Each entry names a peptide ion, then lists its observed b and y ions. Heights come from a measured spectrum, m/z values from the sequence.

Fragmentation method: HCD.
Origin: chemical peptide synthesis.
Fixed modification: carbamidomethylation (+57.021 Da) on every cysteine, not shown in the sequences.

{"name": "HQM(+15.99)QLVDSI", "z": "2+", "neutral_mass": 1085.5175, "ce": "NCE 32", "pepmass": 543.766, "mz": [110.07, 132.10, 219.13, 266.12, 271.11, 327.66, 334.16, 377.19, 413.16, 433.23, 478.22, 541.22, 654.30, 753.37, 868.40, 955.43], "rel_int": [10, 47, 61, 24, 34, 25, 8, 3, 13, 1, 3, 100, 100, 46, 38, 10], "assignment": ["immonium H", "y1", "y2", "b2", "b4++", "b5++", "y3", "b6++", "b3", "y4", "b8++", "b4", "b5", "b6", "b7", "b8"]}

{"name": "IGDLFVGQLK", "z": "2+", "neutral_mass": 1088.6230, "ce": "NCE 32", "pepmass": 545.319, "mz": [147.11, 171.11, 260.20, 286.14, 346.21, 388.26, 399.22, 402.75, 445.28, 544.35, 546.29, 645.36, 691.41, 702.38, 804.50, 830.44, 919.52, 943.52, 976.55], "rel_int": [8, 25, 13, 100, 1, 5, 7, 1, 58, 64, 5, 2, 93, 1, 29, 3, 37, 1, 96], "assignment": ["y1", "b2", "y2", "b3", "y6++", "y3", "b4", "y7++", "y4", "y5", "b5", "b6", "y6", "b7", "y7", "b8", "y8", "b9", "y9"]}

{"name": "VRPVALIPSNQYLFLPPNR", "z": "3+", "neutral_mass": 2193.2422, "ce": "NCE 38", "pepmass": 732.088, "mz": [175.12, 386.21, 483.27, 523.34, 596.35, 636.42, 723.38, 743.42, 749.50, 856.50, 856.50, 1019.57, 1261.67], "rel_int": [100, 15, 57, 6, 18, 30, 21, 27, 43, 19, 19, 15, 8], "assignment": ["y1", "y3", "y4", "b5", "y5", "b6", "y12++", "y6", "b7", "b15++", "y7", "y8", "y10"]}

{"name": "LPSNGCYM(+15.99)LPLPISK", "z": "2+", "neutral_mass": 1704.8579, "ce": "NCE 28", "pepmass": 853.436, "mz": [147.11, 234.14, 444.28, 654.42, 796.89, 1052.45, 1262.59, 1294.65, 1495.73, 1592.78], "rel_int": [24, 32, 100, 42, 69, 28, 24, 18, 16, 17], "assignment": ["y1", "y2", "y4", "y6", "y14++", "b9", "b11", "y11", "y13", "y14"]}

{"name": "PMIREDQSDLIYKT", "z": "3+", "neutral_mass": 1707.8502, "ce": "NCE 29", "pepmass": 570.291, "mz": [120.07, 229.10, 248.16, 371.68, 411.22, 435.71, 479.23, 498.29, 524.31, 536.74, 593.28, 637.39, 649.82, 684.34, 740.89, 742.36, 752.42, 806.41, 839.45, 870.41, 957.45, 1072.47, 1185.56, 1298.64], "rel_int": [20, 8, 28, 17, 19, 10, 8, 3, 9, 100, 43, 9, 5, 4, 24, 8, 5, 26, 7, 5, 7, 29, 32, 14], "assignment": ["y1", "b2", "y2", "b6++", "y3", "b7++", "b8++", "b4", "y4", "b9++", "b10++", "y5", "b11++", "y11++", "y12++", "b6", "y6", "y13++", "y7", "b7", "b8", "b9", "b10", "b11"]}

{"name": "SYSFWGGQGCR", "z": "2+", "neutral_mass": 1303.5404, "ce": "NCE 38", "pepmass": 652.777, "mz": [175.12, 251.10, 335.15, 338.13, 392.17, 410.68, 485.20, 520.23, 577.25, 634.27, 671.28, 728.30, 785.33, 820.35, 967.42, 1054.45], "rel_int": [12, 35, 3, 15, 11, 1, 1, 4, 19, 100, 2, 1, 1, 69, 20, 36], "assignment": ["y1", "b2", "y2", "b3", "y3", "y7++", "b4", "y4", "y5", "y6", "b5", "b6", "b7", "y7", "y8", "y9"]}

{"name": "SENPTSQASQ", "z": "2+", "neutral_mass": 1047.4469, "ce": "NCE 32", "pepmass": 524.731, "mz": [147.08, 217.08, 234.11, 305.15, 331.12, 428.18, 433.20, 520.24, 529.23, 616.26, 621.28, 718.34, 744.32, 815.35, 832.38, 902.39], "rel_int": [100, 70, 74, 16, 22, 2, 6, 8, 6, 2, 1, 22, 8, 11, 2, 4], "assignment": ["y1", "b2", "y2", "y3", "b3", "b4", "y4", "y5", "b5", "b6", "y6", "y7", "b7", "b8", "y8", "b9"]}

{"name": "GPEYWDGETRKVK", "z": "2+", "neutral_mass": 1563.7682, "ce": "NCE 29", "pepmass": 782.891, "mz": [147.11, 155.08, 246.18, 284.12, 374.28, 447.19, 559.80, 631.42, 633.27, 641.33, 660.30, 705.85, 709.84, 748.29, 754.38, 760.47, 817.49, 932.52, 1118.60, 1191.51, 1281.66, 1319.60, 1410.70], "rel_int": [16, 26, 10, 70, 5, 29, 9, 18, 21, 50, 21, 5, 100, 34, 20, 5, 91, 72, 70, 5, 24, 11, 9], "assignment": ["y1", "b2", "y2", "b3", "y3", "b4", "y9++", "y5", "b5", "y10++", "b11++", "y11++", "b12++", "b6", "y12++", "y6", "y7", "y8", "y9", "b10", "y10", "b11", "y11"]}

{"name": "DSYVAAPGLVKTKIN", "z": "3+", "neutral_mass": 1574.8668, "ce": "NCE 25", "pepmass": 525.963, "mz": [133.06, 203.07, 246.14, 366.13, 374.24, 465.20, 475.29, 485.31, 520.83, 536.24, 556.35, 603.38, 605.88, 665.87, 687.41, 702.45, 722.41, 872.56, 969.61], "rel_int": [10, 7, 2, 17, 1, 6, 1, 45, 25, 1, 100, 2, 65, 2, 16, 3, 2, 1, 4], "assignment": ["y1", "b2", "y2", "b3", "y3", "b4", "y4", "y9++", "y10++", "b5", "y11++", "y5", "y12++", "b13++", "y13++", "y6", "b14++", "y8", "y9"]}

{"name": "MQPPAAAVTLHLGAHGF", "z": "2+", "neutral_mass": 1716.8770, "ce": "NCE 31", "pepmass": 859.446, "mz": [223.11, 260.11, 357.16, 360.17, 431.20, 488.23, 597.32, 601.31, 632.84, 667.32, 681.37, 729.90, 738.37, 851.45, 952.50, 1051.57, 1122.61, 1193.64, 1264.68, 1361.73, 1458.79], "rel_int": [1, 18, 1, 13, 2, 7, 2, 7, 1, 1, 17, 100, 11, 4, 10, 5, 7, 5, 5, 12, 14], "assignment": ["y2", "b2", "b3", "y3", "y4", "y5", "y12++", "y6", "y13++", "b7", "y14++", "y15++", "y7", "y8", "y9", "y10", "y11", "y12", "y13", "y14", "y15"]}

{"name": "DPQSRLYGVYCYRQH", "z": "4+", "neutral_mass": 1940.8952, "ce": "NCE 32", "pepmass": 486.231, "mz": [156.08, 213.09, 292.64, 309.47, 341.15, 382.17, 440.24, 463.70, 505.58, 513.23, 534.59, 541.75, 577.28, 584.28, 603.30, 609.63, 623.28, 697.36, 763.33, 865.41, 926.39], "rel_int": [100, 9, 6, 3, 2, 14, 12, 36, 8, 7, 40, 27, 40, 4, 25, 8, 7, 4, 28, 3, 18], "assignment": ["y1", "b2", "b5++", "y6+++", "b3", "y5++", "y3", "y6++", "y11+++", "y7++", "y12+++", "y8++", "y13+++", "b5", "y4", "y14+++", "y9++", "b6", "y5", "y13++", "y6"]}